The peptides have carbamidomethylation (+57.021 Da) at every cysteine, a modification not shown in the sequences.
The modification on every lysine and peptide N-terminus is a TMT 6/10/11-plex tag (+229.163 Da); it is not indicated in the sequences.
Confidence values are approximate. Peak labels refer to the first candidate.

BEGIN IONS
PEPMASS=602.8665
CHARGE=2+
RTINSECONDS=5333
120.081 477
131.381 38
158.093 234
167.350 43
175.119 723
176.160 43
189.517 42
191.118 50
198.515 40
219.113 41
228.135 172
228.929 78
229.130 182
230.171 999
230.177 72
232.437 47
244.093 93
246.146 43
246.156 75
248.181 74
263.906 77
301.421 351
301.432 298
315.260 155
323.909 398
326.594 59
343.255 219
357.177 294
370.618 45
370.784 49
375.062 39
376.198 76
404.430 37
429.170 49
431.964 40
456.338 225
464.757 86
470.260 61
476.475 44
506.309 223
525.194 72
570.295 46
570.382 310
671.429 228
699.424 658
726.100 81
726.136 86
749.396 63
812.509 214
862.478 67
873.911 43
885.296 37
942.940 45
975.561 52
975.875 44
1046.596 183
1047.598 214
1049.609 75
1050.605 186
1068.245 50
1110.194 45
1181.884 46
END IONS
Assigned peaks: 120.081 (F immonium); 158.093 (y1-NH3); 175.119 (y1); 191.118 (int FA-CO); 219.113 (int FA); 228.135 (int LN); 229.130 (y2-NH3); 230.171 (cleaved tag); 244.093 (int NE); 246.156 (y2); 315.260 (a1); 343.255 (b1); 357.177 (int LNE); 376.198 (y3-NH3); 456.338 (b2); 470.260 (int LNEL); 506.309 (y4); 570.382 (b3); 671.429 (a4); 699.424 (b4); 749.396 (y6); 812.509 (b5); 862.478 (y7)
Putative peptide: LLNELFAR (confidence 99%)
Mods: only the fixed ones
Molecular formula: C53[13C]4H94N13[15N]O14
Backbone bonds with an ion: 7 of 7
Protein match: Adenylate cyclase type 3 (Adcy3, Q8VHH7)
Protein positions: 343-350
Measured neutral mass: 1203.718 Da
Residues the ladder does not order: none

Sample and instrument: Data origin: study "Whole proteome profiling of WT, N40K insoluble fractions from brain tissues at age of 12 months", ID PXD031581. Taxonomy: Mus musculus. Hippocampus extracted with RIPA; insoluble pellet in 8 M urea/2% SDS, in-gel digestion, TMT labeling, basic pH RP-HPLC into 80 fractions, 2.5 h C18 nanoLC gradient, Q Exactive HF data-dependent MS/MS. Conditions of this sample: run type: fraction series; material: hippocampus; time: 12 months of age; extract: RIPA-insoluble fraction (8 M urea, 2% SDS); tmt mix: wild type and N40K transgenic; fraction: 34. Digestion: trypsin. MS/MS on Q Exactive HF, fragmentation by HCD.